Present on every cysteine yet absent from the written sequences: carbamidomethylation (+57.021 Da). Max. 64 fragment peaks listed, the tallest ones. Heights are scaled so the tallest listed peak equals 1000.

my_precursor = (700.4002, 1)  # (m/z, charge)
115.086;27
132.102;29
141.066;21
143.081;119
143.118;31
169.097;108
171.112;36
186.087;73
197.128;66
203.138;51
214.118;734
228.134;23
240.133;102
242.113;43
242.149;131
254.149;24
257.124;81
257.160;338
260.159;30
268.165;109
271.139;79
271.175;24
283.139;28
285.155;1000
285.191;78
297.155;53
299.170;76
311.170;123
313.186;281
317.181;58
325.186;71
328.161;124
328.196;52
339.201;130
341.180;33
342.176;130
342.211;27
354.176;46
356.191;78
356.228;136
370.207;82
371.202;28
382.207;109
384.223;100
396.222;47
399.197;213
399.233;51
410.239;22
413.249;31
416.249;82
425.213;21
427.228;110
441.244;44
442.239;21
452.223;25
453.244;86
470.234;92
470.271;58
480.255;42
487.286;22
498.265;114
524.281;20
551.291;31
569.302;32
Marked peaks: 285.16 = b4+ | 214.12 = b3+ | 257.16 = a4+ | 313.19 = internal AAAV | 356.23 = a5+ | 242.15 = y3-H2O+ | 143.08 = b2+ | 498.27 = b7+ | 384.22 = b5+ | 416.25 = y5+ | 299.17 = y4-H2O+ | 186.09 = internal GGA | 470.27 = a7+ | 317.18 = y4+ | 203.14 = y2+ | 441.24 = b6+ | 480.26 = b7-H2O+ | 171.11 = internal AV | 569.30 = b8+ | 413.25 = a6+ | 143.12 = internal AV-CO | 551.29 = b8-H2O+ | 260.16 = y3+ | 132.10 = y1+ | 115.09 = a2+ | 228.13 = internal AVG | 487.29 = y6+
Interpretation: AAAAVGGAL
Reliability: confident, 99%
Modified residues: none | Chemical formula: C30H53N9O10 | Precursor mass error: +2.0 ppm | Bonds covered: 7 of 8 | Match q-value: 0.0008

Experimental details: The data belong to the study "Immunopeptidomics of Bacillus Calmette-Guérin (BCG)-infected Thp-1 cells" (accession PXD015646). The study looks for mycobacterial peptides presented by HLA molecules on THP-1 macrophages infected with BCG, to find new tuberculosis vaccine antigens. HLA class I (W6/32) peptides were eluted from infected cells under several conditions (live or heat-killed BCG, with or without IFN-gamma plus anti-IL10, harvested at 1 or 7 days). Each sample was split into two HPLC fraction pools. Experimental condition: organism: Homo sapiens infected with Mycobacterium bovis BCG; strain: THP-1; material: macrophage-like cells (PMA-differentiated); treatment: infection with BCG-GFP; extract: HLA class I-bound peptides (W6/32 immunoprecipitation); fraction: pooled odd HPLC fractions. A protease was not used on the sample before the peptides were measured. Data acquired on Orbitrap Fusion Lumos.